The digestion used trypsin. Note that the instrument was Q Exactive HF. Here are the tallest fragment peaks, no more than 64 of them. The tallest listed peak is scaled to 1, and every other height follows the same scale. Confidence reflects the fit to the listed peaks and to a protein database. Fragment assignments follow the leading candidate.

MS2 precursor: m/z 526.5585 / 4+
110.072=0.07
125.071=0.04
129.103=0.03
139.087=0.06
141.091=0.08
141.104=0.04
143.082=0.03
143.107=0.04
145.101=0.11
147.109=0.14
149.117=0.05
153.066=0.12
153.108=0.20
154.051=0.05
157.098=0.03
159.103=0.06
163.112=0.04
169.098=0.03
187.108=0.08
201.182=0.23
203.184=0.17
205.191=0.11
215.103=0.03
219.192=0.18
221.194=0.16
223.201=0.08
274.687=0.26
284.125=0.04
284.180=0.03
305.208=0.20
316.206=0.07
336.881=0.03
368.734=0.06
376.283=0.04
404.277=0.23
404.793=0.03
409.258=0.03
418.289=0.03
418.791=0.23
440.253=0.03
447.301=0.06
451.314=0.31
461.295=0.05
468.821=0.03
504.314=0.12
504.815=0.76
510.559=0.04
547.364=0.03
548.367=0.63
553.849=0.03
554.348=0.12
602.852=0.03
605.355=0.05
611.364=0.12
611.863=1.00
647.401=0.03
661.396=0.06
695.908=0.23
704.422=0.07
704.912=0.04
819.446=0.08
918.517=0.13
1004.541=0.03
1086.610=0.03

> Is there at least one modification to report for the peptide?
Yes. Modification(s): an iTRAQ 8-plex tag on the N-terminus, an iTRAQ 8-plex tag on K2, oxidation on M9 and an iTRAQ 8-plex tag on K11.

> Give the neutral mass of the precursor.
Neutral mass: 2102.205 Da; formula: (m/z − 1.00728) × 4.

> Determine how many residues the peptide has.
Peptide length = 11 residues.

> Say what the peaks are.
int(VS-18) (169.10), int(VS) (187.11), int(DV) (215.10), y2^2 (274.69), whole tag (305.21), a1 (376.28), b1 (404.28), b2^2 (418.79), b3^2 (447.30), y1 (451.31), b4^2 (504.82), p-64^4 (510.56), y2 (548.37), b5^2 (554.35), b6-18^2 (602.85), int(K[iTRAQ8plex]GD) (605.36), b6^2 (611.86), b7^2 (661.40), b8-18^2 (695.91), int(K[iTRAQ8plex]GDV) (704.42), b8^2 (704.91)

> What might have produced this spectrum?
[iTRAQ8plex]-VK[iTRAQ8plex]GDVDVSM[Oxidation]PK[iTRAQ8plex]
Conf.: confident, 99%

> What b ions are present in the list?
b1, b2, b3, b4, b5, b6, b7 and b8.

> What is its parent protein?
AHNAK nucleoprotein (AHNAK, A0A452EQJ4), residues 1988 to 1998.